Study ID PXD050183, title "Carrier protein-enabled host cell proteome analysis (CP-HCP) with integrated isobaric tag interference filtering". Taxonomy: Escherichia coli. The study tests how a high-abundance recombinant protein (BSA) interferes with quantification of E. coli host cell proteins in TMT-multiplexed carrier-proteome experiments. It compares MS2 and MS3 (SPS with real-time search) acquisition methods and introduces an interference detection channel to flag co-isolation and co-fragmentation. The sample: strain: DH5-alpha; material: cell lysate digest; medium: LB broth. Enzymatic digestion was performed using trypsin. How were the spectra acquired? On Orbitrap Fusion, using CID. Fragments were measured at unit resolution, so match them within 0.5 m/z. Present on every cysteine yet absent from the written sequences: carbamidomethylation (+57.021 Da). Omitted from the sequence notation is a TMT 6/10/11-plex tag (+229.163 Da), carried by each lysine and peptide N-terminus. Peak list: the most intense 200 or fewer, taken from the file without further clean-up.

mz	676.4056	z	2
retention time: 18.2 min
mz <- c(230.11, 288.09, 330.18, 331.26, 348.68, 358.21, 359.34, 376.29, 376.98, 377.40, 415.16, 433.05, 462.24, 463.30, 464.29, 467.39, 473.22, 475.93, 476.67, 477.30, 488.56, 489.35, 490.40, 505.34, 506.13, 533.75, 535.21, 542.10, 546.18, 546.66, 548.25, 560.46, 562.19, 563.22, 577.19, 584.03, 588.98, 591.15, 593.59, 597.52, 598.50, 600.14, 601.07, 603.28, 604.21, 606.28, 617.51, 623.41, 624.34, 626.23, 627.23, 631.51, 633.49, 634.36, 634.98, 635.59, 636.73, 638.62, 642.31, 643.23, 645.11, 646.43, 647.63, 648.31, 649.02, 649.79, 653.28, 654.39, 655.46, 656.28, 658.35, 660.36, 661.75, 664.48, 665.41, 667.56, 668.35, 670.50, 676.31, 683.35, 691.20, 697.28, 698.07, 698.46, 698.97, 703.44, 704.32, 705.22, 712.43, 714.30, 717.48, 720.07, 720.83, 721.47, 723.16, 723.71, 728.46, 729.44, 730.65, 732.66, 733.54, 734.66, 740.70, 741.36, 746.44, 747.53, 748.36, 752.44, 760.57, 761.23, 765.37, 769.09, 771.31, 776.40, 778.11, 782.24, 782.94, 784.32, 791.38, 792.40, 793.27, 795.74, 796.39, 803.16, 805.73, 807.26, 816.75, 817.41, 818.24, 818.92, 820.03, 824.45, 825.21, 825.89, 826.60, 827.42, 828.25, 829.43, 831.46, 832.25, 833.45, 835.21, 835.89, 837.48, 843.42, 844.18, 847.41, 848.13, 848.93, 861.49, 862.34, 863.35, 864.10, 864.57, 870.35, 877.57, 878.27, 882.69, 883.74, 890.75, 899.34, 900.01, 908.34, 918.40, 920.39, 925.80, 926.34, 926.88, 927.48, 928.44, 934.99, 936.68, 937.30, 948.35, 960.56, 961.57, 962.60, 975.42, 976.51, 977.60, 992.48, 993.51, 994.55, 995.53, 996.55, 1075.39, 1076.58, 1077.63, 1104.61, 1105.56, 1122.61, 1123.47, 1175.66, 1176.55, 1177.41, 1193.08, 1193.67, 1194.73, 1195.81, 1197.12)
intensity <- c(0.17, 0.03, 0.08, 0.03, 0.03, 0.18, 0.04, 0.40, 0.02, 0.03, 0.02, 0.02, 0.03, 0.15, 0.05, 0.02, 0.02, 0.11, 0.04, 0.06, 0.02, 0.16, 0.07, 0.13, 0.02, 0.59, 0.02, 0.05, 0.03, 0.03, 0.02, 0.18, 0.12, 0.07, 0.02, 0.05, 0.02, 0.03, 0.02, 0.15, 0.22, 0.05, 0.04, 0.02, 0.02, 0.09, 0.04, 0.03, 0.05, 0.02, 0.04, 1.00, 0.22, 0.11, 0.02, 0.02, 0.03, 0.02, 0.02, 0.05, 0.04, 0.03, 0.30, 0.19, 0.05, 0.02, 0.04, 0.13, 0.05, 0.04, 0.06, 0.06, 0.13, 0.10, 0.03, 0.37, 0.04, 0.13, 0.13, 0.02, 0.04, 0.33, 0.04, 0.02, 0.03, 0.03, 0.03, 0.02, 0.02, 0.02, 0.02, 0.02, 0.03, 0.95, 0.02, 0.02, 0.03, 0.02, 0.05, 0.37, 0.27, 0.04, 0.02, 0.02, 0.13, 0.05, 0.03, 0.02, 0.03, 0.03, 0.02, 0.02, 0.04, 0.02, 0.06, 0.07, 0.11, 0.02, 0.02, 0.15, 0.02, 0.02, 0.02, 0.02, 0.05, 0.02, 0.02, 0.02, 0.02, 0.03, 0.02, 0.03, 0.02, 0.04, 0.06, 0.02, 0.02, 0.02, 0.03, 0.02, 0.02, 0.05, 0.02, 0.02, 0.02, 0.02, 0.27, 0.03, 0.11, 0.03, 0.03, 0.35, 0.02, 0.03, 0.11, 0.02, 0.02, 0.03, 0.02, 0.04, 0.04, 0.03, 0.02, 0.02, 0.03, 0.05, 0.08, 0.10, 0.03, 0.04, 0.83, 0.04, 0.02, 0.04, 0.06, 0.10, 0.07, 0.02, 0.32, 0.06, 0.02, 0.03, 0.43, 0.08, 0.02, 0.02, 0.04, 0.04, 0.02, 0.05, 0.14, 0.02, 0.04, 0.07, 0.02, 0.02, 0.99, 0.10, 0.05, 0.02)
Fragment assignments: 376.29 (y1 +K) | 489.35 (y2 +I) | 560.46 (y3 +A) | 631.51 (y4 +A) | 746.44 (y5 +D) | 847.41 (y6 +T) | 994.55 (y7 +F) | 358.21 (b1 +Q) | 505.34 (b2 +F) | 606.28 (b3 +T) | 721.47 (b4 +D) | 792.40 (b5 +A) | 863.35 (b6 +A) | 976.51 (b7 +I) | 728.46 (y5-H2O) | 704.32 (b4-NH3) | 330.18 (a1) | 477.30 (a2) | 667.56 (precursor-H2O++) | 705.22 (b4-NH3 iso1) | 747.53 (y5 iso1) | 793.27 (b5 iso1) | 995.53 (y7 iso1)
Likeliest peptide: QFTDAAIK
ID confidence: confident, 99%
Chemical formula: C56[13C]8H104N12[15N]2O17 | Explained intensity: 33% | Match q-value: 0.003 | Protein match: Superoxide dismutase [Fe] (sodB, P0AGD5) | Organism: Escherichia coli | Specificity: one end was not made by the enzyme | Residues whose order the peaks leave open: none